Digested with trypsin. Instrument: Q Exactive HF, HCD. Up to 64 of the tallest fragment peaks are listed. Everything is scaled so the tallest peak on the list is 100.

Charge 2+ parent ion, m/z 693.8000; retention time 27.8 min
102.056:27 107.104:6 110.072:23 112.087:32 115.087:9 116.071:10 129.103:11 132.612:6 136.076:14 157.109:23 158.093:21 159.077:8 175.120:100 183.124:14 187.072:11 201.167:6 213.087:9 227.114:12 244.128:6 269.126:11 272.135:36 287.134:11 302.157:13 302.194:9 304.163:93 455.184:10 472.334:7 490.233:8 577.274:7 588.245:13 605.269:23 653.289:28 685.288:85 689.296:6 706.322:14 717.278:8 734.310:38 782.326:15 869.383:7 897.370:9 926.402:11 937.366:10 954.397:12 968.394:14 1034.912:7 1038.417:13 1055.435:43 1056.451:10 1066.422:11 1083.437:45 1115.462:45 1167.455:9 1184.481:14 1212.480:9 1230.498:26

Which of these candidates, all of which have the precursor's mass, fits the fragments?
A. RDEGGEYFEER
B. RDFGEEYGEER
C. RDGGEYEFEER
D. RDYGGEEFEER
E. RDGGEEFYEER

B, peptide RDFGEEYGEER. Number of matched b and y ions: 8 for A, 14 for B, 8 for C, 8 for D and 8 for E.

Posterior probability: 99%
Identified fragments: {"imm E": 102.056, "imm R-NH3": 112.087, "imm Y": 136.076, "y1-H2O": 157.109, "y1-NH3": 158.093, "internal-GE-CO": 159.077, "y1": 175.120, "internal-GE": 187.072, "b2": 272.135, "y2-NH3": 287.134, "y2": 304.163, "a5": 577.274, "b5-NH3": 588.245, "b5": 605.269, "y5": 653.289, "parent-NH3(2+)": 685.288, "b6-NH3": 717.278, "b6": 734.310, "y6": 782.326, "a7": 869.383, "b7": 897.370, "a8": 926.402, "b8-NH3": 937.366, "b8": 954.397, "y8": 968.394, "b9-NH3": 1066.422, "b9": 1083.437, "y9": 1115.462, "a10": 1184.481, "b10": 1212.480, "y10": 1230.498}